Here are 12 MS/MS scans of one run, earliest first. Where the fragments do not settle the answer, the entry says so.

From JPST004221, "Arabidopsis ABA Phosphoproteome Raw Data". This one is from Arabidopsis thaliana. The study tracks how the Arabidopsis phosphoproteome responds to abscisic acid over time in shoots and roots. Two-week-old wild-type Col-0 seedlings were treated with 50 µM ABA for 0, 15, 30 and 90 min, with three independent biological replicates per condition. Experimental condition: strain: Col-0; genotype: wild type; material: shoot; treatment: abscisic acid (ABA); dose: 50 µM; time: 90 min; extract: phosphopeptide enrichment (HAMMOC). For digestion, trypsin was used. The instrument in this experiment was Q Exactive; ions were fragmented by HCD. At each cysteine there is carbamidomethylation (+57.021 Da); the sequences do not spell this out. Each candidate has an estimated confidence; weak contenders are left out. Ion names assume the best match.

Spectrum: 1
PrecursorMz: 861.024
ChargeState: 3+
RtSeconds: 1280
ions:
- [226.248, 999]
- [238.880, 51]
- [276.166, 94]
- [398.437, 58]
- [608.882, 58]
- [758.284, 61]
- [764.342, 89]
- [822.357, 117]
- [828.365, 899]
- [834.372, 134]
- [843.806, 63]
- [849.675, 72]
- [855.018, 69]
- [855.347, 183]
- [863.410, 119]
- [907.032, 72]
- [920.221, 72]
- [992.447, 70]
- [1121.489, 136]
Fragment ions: {"y2": 276.166, "y6": 764.342, "precursor-H3PO4^3": 828.365, "precursor-H2O^3": 855.018, "precursor-NH3^3": 855.347, "y7": 863.410, "y8": 992.447, "y9": 1121.489}
Call: RQSSSSS[+79.9663]DNTSDKEEVETEETR, speculative; or RQS[+79.9663]SSSSDNTSDKEEVETEETR, speculative; or RQSSS[+79.9663]SSDNTSDKEEVETEETR, speculative; or RQSS[+79.9663]SSSDNTSDKEEVETEETR, speculative

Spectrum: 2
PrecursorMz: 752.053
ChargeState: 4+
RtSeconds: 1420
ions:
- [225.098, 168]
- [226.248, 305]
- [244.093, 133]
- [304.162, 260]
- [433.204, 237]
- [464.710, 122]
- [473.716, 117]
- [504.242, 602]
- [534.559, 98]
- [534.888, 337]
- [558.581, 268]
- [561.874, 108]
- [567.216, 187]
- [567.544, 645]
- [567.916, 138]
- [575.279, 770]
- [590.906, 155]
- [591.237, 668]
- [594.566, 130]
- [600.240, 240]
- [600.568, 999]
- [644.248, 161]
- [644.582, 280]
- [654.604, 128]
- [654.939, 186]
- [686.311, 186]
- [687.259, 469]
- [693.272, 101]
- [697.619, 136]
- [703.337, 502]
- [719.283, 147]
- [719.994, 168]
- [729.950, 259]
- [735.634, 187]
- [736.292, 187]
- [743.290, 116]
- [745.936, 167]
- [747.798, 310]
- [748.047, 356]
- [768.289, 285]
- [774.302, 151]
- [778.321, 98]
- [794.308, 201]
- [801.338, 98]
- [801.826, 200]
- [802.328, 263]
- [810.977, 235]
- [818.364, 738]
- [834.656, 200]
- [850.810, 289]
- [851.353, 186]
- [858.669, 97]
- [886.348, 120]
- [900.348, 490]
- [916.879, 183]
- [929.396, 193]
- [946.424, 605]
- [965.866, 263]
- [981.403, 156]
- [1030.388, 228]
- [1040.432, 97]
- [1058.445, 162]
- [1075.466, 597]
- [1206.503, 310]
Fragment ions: none made
Call: unknown

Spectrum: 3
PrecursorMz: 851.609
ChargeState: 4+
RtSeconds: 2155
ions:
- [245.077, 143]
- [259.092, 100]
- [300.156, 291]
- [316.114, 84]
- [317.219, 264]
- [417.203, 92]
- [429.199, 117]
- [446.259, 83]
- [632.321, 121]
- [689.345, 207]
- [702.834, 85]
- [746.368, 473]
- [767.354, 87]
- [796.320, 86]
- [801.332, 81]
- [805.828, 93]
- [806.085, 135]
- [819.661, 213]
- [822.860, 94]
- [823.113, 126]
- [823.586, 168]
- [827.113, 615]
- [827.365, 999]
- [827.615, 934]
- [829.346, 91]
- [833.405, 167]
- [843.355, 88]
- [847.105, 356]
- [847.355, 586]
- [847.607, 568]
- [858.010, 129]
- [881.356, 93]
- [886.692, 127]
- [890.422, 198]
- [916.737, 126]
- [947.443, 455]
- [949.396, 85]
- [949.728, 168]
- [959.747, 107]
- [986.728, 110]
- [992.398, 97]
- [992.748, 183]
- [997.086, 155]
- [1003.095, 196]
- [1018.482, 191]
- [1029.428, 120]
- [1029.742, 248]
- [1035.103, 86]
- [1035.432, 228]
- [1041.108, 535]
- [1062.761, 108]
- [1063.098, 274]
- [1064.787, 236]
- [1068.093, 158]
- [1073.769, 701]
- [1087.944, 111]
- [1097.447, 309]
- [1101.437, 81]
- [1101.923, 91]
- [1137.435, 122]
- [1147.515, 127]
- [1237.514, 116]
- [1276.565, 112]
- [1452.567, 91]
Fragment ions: none made
Call: no peptide assigned

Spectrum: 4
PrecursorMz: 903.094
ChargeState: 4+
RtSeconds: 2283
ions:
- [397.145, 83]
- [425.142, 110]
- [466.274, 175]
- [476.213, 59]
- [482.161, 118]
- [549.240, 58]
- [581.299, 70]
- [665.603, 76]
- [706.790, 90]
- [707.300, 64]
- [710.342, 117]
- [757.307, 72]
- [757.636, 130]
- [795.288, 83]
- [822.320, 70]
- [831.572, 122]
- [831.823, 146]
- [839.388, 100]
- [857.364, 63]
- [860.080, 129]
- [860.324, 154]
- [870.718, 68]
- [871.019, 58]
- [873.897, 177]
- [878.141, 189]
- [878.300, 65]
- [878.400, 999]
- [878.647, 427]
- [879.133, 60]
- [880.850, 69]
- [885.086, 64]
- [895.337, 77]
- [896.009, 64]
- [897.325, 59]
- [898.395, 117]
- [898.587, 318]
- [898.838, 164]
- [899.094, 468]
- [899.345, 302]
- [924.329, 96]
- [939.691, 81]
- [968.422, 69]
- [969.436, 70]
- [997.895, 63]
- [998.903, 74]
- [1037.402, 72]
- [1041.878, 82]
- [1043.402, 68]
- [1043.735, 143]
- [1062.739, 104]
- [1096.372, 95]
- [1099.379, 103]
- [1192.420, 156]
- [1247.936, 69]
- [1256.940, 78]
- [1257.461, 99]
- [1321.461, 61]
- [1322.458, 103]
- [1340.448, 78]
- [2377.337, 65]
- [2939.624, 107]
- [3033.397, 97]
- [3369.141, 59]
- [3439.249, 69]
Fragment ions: none made
Call: no confident match

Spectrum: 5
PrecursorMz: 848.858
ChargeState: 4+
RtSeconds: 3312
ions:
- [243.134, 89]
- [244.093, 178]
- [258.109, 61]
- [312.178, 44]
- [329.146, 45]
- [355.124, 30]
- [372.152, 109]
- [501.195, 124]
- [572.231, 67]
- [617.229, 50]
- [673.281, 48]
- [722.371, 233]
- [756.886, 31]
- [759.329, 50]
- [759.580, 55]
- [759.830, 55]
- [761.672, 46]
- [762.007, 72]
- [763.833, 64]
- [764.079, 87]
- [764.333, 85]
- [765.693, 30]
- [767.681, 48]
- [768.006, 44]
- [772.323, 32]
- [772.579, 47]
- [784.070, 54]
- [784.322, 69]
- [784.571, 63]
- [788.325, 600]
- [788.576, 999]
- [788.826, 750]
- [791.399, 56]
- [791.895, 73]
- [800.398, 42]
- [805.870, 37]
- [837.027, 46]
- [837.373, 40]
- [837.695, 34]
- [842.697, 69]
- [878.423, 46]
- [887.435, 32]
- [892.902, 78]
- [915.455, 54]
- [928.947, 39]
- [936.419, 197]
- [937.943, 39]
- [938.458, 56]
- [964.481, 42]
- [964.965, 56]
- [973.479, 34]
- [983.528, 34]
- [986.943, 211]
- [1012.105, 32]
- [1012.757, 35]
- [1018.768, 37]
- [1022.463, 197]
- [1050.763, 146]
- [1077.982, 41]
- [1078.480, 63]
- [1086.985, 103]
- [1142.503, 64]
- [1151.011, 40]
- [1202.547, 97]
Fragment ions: none made
Call: not identified

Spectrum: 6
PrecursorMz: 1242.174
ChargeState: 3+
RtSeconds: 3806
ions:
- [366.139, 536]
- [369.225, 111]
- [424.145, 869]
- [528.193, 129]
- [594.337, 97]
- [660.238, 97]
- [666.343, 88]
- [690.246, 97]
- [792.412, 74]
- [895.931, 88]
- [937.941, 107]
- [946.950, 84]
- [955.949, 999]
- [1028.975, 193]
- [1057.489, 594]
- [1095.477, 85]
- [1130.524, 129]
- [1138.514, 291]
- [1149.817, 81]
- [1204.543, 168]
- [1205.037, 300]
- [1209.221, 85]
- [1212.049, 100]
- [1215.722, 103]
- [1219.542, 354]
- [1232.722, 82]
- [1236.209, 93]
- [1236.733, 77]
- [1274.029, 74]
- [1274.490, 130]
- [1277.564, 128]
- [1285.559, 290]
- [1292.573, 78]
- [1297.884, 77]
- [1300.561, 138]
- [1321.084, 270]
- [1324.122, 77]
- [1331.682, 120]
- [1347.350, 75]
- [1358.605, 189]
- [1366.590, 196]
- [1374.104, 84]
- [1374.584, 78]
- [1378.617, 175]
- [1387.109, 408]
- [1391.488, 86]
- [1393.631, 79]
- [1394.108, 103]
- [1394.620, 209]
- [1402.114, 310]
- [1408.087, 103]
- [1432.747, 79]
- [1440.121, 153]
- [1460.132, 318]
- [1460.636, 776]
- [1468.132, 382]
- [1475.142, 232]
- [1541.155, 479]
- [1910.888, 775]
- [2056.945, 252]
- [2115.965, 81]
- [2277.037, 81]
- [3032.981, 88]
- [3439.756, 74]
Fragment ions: none made
Call: no reliable match

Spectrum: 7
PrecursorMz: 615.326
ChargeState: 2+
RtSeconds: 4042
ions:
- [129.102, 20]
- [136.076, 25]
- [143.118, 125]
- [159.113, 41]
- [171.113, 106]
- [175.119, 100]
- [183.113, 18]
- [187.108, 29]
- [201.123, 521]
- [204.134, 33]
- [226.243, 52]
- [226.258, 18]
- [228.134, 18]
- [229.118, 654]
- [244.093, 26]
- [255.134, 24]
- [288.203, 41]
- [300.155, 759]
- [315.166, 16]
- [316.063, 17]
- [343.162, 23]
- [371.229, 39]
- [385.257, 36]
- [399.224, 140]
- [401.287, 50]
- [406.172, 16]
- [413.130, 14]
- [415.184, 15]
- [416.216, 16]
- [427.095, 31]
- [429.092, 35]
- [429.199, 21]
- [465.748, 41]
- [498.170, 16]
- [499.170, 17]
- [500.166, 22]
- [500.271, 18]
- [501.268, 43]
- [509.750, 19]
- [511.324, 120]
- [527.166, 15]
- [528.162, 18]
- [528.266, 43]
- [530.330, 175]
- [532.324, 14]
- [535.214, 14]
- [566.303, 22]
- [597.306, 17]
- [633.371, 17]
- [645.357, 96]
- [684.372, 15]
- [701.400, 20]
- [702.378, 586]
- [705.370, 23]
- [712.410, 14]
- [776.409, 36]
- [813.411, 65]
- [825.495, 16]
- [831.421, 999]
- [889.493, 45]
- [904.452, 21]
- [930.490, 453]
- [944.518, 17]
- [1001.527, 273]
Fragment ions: {"y1": 175.119, "a2": 201.123, "b2": 229.118, "internal NE": 244.093, "y2": 288.203, "b3": 300.155, "y3": 401.287, "y9^2": 501.268, "y4": 530.330, "y6-NH3": 684.372, "y6": 701.400}
Call: DLATQGNEIIR, fair

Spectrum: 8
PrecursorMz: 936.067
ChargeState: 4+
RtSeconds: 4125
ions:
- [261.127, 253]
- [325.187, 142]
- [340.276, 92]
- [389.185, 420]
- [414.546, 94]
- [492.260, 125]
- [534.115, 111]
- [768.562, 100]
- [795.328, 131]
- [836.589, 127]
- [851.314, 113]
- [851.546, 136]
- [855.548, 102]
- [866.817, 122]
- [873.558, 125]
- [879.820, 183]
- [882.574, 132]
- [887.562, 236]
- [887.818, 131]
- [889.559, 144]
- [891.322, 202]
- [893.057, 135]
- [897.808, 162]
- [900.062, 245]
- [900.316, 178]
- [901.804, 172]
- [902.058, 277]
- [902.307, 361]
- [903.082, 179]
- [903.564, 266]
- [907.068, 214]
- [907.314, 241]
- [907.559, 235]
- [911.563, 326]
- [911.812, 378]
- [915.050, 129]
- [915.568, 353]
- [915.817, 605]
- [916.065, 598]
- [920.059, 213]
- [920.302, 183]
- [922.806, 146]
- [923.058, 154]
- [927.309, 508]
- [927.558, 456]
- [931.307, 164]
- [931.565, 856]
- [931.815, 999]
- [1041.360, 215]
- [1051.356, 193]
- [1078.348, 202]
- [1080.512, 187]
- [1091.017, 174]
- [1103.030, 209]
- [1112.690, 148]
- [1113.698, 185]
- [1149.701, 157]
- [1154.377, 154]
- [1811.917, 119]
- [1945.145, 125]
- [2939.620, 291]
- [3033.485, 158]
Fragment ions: none made
Call: no peptide assigned

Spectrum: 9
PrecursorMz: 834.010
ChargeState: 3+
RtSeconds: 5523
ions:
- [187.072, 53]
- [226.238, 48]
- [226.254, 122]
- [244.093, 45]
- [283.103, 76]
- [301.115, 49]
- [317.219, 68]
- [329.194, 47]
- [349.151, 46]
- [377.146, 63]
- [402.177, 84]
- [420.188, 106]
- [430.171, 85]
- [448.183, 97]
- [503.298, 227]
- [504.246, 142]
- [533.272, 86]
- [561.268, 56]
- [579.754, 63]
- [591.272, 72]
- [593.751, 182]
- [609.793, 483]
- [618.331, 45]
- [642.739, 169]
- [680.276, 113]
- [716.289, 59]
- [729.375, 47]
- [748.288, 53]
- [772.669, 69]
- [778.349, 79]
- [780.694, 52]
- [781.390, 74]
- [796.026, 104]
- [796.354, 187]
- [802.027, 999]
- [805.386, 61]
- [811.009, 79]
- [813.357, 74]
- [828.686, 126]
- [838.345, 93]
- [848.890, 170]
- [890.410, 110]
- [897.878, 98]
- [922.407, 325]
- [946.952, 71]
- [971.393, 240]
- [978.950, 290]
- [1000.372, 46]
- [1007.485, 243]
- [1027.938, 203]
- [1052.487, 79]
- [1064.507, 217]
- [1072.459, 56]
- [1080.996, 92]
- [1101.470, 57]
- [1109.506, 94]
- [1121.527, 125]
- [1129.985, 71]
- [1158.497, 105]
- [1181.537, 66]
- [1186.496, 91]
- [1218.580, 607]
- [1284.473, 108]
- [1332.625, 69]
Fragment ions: {"y3": 329.194, "y11^2": 591.272, "y6": 680.276, "y8": 838.345, "y11": 1181.537}
Call: FSDDFGSGSACSTPFVSAPSS[+79.9663]PGR, speculative; or FSDDFGSGSACSTPFVSAPS[+79.9663]SPGR, speculative; or FSDDFGSGSACSTPFVS[+79.9663]APSSPGR, speculative

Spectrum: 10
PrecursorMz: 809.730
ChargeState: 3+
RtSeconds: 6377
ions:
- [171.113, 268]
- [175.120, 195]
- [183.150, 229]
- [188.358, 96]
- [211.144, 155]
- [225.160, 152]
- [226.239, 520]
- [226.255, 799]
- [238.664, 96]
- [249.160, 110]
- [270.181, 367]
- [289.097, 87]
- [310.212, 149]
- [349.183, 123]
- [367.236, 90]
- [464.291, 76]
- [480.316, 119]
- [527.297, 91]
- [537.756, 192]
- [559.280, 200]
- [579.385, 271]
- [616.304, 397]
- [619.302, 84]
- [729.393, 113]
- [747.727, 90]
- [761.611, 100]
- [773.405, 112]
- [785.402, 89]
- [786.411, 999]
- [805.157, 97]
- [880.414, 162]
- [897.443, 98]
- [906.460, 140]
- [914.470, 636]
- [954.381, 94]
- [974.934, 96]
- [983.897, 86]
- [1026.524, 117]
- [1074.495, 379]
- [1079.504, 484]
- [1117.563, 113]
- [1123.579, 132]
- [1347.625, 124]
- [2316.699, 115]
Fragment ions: none made
Call: unknown

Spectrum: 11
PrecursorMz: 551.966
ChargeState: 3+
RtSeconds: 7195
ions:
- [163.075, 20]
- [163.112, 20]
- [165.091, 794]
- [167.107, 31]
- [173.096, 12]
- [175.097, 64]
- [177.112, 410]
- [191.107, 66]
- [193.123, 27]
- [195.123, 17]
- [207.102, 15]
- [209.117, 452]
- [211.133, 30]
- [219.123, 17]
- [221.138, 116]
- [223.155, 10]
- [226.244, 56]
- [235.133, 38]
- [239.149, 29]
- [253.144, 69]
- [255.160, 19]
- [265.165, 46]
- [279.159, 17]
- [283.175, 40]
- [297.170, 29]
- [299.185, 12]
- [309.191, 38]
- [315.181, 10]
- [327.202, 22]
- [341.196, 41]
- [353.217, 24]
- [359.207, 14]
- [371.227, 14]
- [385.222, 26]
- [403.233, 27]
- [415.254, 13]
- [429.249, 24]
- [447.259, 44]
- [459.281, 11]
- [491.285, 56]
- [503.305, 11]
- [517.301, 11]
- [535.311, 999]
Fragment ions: none made
Call: unassigned

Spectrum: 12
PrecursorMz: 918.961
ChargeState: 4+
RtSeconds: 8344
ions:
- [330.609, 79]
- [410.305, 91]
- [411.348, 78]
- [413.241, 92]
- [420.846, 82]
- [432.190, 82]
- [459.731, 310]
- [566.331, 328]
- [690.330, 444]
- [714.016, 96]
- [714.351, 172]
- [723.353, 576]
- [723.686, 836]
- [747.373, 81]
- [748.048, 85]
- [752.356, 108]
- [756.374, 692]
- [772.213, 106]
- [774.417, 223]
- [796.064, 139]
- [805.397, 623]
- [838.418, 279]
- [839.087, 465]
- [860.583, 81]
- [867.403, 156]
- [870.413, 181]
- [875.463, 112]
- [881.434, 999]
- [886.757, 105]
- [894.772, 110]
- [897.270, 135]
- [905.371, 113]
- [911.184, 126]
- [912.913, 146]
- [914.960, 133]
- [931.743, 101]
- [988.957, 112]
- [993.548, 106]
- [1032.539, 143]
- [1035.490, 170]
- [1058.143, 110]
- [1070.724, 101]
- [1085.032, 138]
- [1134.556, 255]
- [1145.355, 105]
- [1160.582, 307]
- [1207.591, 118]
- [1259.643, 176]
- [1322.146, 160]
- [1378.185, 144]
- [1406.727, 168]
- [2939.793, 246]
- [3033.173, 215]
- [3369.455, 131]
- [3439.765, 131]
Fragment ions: none made
Call: no peptide assigned